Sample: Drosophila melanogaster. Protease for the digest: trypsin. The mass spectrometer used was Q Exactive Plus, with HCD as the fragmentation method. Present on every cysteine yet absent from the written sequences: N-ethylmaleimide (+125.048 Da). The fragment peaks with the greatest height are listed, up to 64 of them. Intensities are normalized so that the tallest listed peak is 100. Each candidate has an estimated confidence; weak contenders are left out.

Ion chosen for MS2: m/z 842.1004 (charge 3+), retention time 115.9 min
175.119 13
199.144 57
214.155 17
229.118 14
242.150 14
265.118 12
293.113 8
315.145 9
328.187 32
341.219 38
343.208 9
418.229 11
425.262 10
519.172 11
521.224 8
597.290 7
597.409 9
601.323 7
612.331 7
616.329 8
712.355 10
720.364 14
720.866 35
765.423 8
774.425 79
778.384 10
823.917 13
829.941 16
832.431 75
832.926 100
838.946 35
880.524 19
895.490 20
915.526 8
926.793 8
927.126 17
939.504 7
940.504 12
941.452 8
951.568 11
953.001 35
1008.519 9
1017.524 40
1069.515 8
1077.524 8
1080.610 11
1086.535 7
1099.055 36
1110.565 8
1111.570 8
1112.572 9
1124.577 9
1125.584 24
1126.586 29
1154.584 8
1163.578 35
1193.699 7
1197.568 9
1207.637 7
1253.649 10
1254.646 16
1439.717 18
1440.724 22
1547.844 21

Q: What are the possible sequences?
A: VVEYEDIEPEGALEAPADKKPPK
Match probability: 99%

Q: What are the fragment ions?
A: b2 (199.144); internal VE (229.118); internal GAL (242.150); internal EY-CO (265.118); internal EY (293.113); b3 (328.187); y3 (341.219); internal VEYE (521.224); internal PEGALE (597.290); y5 (597.409); y15-H2O^2 (765.423); y15^2 (774.425); y16-H2O^2 (829.941); y16^2 (838.946); y8 (880.524); y17^2 (895.490); y9 (951.568); y18^2 (953.001); y19-H2O^2 (1008.519); y19^2 (1017.524); y10 (1080.610); y20^2 (1099.055); y21^2 (1163.578); y11 (1193.699); y15 (1547.844)

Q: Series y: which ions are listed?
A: y3, y5, y8, y9, y10, y11, y15, y16, y17, y18, y19, y20 and y21.

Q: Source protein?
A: RE10805p (CG7627-RA, B3DN70), residues 1061 to 1083; the same sequence is also encoded elsewhere (other genes: 2).

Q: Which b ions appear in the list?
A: b2 and b3.

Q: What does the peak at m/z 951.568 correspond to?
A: m/z 951.568: y9, the last 9 residues (APADKKPPK), charge 1+.